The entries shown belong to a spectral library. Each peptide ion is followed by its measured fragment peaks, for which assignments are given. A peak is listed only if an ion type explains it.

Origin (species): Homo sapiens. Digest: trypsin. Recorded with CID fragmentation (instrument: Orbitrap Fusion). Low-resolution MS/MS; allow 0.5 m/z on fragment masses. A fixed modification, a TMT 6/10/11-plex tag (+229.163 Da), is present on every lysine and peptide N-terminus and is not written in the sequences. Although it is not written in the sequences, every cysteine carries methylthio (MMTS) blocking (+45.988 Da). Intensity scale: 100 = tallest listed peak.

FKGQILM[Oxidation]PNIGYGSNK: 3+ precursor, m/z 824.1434
573.64	61	b6^2+
589.99	39	y9^2+
634.41	25	y4
635.54	9	y4 M+1
646.91	100	b7^2+
752.39	28	b9^2+
809.15	45	b10^2+
854.51	69	y6
967.54	18	y7
1081.64	7	y8
1145.85	17	b6
1178.64	56	y9
1292.69	15	b7
Probability correct: 0.99

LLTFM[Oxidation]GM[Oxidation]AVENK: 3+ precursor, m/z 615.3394
376.26	22	y1
454.80	4	b6^2+
456.28	7	b2
490.32	26	y2
491.33	3	y2 M+1
497.34	4	y7^2+
528.29	45	b7^2+
563.84	100	b8^2+
601.30	9	y3-18
677.91	14	b10^2+
704.52	5	b4
718.44	10	y4
719.40	4	y4 M+1
851.58	4	b5
908.49	2	b6
1055.59	4	b7
1126.57	8	b8
1127.62	2	b8 M+1
Probability correct: 0.99

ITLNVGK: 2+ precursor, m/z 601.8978
343.21	34	b1
376.22	27	y1
433.22	25	y2
444.30	25	b2
515.30	6	y3-17
557.39	25	b3
593.17	100	prec-18^2+
646.35	29	y4
671.41	29	b4
752.53	6	b5-18
860.56	51	y6
861.54	6	y6 M+1
Probability correct: 0.99

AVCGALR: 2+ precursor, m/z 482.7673
175.09	39	y1
273.18	9	a1
301.29	21	b1
400.33	19	b2
416.27	6	y4
473.78	61	prec-18^2+
549.27	7	b3
606.33	19	b4
607.31	5	b4 M+1
664.47	29	y6
677.38	100	b5
678.33	12	b5 M+1
790.50	81	b6
Probability correct: 0.95

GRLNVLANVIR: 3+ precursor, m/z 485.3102
175.08	20	y1
271.10	8	y2-17
376.29	15	b5-18^2+
442.23	13	b6^2+
479.29	95	prec-18^3+
501.24	10	y4
534.32	84	b8^2+
572.29	24	y5
583.96	100	b9^2+
640.58	67	b10^2+
653.33	18	b4-17
685.33	17	y6
Probability correct: 0.95